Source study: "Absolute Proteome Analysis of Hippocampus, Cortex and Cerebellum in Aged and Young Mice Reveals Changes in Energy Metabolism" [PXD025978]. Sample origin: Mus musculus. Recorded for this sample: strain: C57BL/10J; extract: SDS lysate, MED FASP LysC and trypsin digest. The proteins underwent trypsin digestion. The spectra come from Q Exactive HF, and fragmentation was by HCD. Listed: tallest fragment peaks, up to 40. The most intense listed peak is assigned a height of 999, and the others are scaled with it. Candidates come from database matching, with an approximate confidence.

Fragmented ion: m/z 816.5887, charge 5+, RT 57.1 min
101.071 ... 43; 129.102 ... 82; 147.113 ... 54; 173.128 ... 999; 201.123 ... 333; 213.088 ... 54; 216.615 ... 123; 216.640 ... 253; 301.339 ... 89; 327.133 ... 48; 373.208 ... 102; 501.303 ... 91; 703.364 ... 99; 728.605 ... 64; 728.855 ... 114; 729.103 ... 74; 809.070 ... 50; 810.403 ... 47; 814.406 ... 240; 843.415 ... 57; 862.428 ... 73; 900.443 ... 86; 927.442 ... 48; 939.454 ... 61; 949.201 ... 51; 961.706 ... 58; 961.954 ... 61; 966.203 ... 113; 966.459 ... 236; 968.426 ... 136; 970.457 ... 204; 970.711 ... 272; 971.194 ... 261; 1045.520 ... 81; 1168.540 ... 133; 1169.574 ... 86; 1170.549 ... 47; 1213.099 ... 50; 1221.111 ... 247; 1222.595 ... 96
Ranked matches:
- TVSSASRMFSNPDNGSPAMTHRNLTSSSLNDISDKPEK	0.90
Formula: C167H272N52O63S2; Theoretical neutral mass: 4077.9120 Da; Mass error: -1.2 ppm; Bond coverage: 11 of 37; Taxon: Mus musculus; Precursor neutral mass: 4077.907 Da; Stretches of unproven order: T1-V2, S3-N11, P12-D13, P17-L29, N30-I32, S33-D34, P36-E37
Matched peaks:
y1 147.113
y3 373.208
y4 501.303
y6 703.364
y9 1045.520
y22++ 1221.111
y22+++ 814.406
y23+++ 843.415
y24+++ 862.428
y25+++ 900.443
b2 201.123
b11 1168.540
y1-H2O 129.102
a2 173.128
int PD 213.088
int NPD 327.133